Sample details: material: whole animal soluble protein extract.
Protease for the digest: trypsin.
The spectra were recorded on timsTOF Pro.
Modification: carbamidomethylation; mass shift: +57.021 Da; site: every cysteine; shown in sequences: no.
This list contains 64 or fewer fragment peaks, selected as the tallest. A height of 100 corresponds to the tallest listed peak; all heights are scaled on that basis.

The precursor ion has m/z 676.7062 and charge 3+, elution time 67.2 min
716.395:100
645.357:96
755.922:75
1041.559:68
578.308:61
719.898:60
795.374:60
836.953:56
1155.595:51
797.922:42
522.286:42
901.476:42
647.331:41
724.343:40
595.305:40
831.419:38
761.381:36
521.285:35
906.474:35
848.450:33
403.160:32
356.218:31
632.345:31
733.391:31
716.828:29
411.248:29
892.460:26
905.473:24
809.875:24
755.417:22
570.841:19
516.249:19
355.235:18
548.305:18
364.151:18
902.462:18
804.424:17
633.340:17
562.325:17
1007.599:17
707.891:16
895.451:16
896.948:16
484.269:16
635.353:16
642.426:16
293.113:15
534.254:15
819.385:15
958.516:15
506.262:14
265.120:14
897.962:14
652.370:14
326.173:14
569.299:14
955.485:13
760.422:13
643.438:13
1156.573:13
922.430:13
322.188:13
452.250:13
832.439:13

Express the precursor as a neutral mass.
Mass (neutral) 2027.097 Da, computed as (m/z − 1.00728) × 3.

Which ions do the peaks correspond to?
411.248 y3 | 548.305 y4 | 645.357 y5 | 716.395 y6 | 831.419 y7 | 1041.559 y9 | 521.285 y9 2+ | 1155.595 y10 | 578.308 y10 2+ | 719.898 y13 2+ | 755.417 y14 2+ | 836.953 y15 2+ | 901.476 y16 2+ | 356.218 b3 | 647.331 b6 | 760.422 b7 | 569.299 y10-H2O 2+ | 892.460 y16-H2O 2+ | 265.120 internal-EY-CO | 293.113 internal-EY | 326.173 internal-PLD | 355.235 internal-AGLL | 364.151 internal-EYA

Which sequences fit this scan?
LLEYAGLLNPLDAPHHVR - almost certain
Likely interfering peptide: HVMNLEAVNTYEGTHDIHALILGR (4+, m/z 676.60): 595.305 b5 | 642.426 y6 | 724.343 b6 | 1007.599 y9